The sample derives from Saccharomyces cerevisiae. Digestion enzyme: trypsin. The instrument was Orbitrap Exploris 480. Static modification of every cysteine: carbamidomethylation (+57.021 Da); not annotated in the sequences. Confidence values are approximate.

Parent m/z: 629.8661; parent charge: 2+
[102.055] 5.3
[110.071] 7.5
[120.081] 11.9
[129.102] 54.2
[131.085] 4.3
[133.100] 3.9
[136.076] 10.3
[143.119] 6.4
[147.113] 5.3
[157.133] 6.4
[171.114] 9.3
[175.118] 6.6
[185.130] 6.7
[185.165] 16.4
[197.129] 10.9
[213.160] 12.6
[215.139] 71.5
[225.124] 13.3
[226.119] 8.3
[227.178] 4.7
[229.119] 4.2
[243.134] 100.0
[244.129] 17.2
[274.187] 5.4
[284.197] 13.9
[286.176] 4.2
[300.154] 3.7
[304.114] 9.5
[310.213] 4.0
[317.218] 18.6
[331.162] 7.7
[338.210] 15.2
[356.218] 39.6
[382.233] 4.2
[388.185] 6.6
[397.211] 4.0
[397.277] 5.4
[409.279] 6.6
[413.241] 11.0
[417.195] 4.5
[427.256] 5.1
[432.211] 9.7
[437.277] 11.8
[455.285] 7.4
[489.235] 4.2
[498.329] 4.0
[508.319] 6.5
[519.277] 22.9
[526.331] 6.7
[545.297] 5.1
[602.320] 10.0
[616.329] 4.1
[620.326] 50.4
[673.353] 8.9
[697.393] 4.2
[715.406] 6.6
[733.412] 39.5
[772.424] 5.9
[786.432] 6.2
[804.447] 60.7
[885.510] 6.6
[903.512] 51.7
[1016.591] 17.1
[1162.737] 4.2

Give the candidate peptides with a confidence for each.
1. ELIVAITSDKGL (prob. 99%)

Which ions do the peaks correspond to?
- a1, 102.06
- AI-CO internal, 157.13
- y2-H2O, 171.11
- AI internal, 185.13
- IV-CO internal, 185.17
- IV internal, 213.16
- a2, 215.14
- b2-H2O, 225.12
- LI internal, 227.18
- b2, 243.13
- DK internal, 244.13
- IVA internal, 284.20
- AIT internal, 286.18
- TSD internal, 304.11
- y3, 317.22
- SDK internal, 331.16
- b3-H2O, 338.21
- b3, 356.22
- SDKG internal, 388.19
- ITSD internal, 417.20
- TSDK internal, 432.21
- b4-H2O, 437.28
- b4, 455.29
- y5, 519.28
- y6-H2O, 602.32
- y6, 620.33
- y7, 733.41
- y8-H2O, 786.43
- y8, 804.45
- y9-H2O, 885.51
- y9, 903.51
- y10, 1016.59